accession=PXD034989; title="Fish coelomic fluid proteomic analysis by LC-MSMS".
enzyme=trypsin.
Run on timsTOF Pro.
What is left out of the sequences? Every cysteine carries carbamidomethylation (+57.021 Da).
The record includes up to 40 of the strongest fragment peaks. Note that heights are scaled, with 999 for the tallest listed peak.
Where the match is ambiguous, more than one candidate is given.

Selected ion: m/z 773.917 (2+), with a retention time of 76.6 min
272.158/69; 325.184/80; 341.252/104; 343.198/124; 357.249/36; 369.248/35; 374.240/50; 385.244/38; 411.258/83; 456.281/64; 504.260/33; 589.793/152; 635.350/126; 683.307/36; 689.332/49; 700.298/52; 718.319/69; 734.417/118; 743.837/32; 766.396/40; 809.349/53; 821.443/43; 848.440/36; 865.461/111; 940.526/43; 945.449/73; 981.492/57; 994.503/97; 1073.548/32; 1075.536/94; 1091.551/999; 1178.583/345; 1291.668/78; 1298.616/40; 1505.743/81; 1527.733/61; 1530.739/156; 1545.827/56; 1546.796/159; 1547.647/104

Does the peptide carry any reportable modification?
No, none.

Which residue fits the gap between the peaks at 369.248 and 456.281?
The separation is 87.033, consistent with serine (S) at residue mass 87.032.

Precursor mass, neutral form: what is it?
Computed: 1545.819 Da. Method: (m/z − 1.00728) × 2.

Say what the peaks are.
y3 (374.24), y5 (635.35), y6 (734.42), y7 (865.46), y8 (994.50), y9 (1091.55), y10 (1178.58), y10^2+ (589.79), y11 (1291.67), b4 (369.25), b5 (456.28), y9-H2O (1073.55), a4 (341.25), internal ALS (272.16), internal AALS (343.20), internal PEMVNF (718.32)

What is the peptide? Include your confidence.
LAALSPEMVNFINK
Confidence: 99%

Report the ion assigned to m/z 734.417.
m/z: 734.417 | Ion: y6 | Description: the last 6 residues (VNFINK), charge 1+

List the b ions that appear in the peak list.
b4 and b5.

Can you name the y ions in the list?
y3, y5, y6, y7, y8, y9, y10 and y11.

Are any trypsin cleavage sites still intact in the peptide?
Count: 0.